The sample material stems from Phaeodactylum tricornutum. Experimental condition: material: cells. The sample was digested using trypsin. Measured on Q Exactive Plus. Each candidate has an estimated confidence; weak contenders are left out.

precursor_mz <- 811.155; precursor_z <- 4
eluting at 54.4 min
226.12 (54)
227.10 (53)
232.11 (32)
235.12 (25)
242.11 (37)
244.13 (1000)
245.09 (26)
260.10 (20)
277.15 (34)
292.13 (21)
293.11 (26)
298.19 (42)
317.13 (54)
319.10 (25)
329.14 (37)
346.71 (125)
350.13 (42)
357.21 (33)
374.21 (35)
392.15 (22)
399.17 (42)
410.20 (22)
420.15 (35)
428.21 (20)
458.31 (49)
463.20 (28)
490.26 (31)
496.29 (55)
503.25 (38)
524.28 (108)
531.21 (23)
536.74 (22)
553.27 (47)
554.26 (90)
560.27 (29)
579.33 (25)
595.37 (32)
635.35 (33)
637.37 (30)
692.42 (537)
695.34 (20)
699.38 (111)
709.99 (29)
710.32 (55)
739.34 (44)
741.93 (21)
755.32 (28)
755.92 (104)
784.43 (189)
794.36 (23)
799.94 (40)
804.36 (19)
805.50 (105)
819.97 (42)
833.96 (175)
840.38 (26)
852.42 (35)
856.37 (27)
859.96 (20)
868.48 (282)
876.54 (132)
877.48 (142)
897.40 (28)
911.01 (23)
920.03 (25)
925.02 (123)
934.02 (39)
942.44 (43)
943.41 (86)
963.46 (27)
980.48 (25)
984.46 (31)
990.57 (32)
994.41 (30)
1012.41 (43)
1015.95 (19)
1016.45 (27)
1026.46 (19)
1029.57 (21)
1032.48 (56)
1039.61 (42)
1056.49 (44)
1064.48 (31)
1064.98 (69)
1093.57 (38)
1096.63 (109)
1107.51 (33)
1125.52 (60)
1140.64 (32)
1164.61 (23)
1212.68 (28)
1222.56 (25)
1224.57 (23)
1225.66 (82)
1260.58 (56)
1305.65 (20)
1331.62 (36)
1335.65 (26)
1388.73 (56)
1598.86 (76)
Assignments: y4 458.31; y5 +H 595.37; y5++ 298.19; y6 +P 692.42; y6++ 346.71; y7 +L 805.50; y8 +A 876.54; y9 +Y 1039.61; y10 +G 1096.63; y11 +E 1225.66; y12 +Y 1388.73; y14 +PI 1598.86; y14++ 799.94; y24++ 1305.65; b4 420.15; b7 +VLD(+57.02) 804.36; b3-H2O 242.11; b20-H2O++ 1064.48; GVS-H2O internal 226.12; GVS internal 244.13; GYA internal 292.13; GC(+57.02)V internal 317.13; TGC(+57.02) internal 319.10; GDGV internal 329.14; YEG internal 350.13; PIY internal 374.21; PIYE internal 503.25; PIYEG internal 560.27; b20-H2O++ M+1 1064.98
Ranked matches:
1) TTGC(+57.02)VLD(+57.02)SGDGVSHTVPIYEGYALPHAVIR - 20%
2) TTGC(+57.02)VLDSGDGVSH(+57.02)TVPIYEGYALPHAVIR - 10%
Positional isomers that this scan does not fully resolve.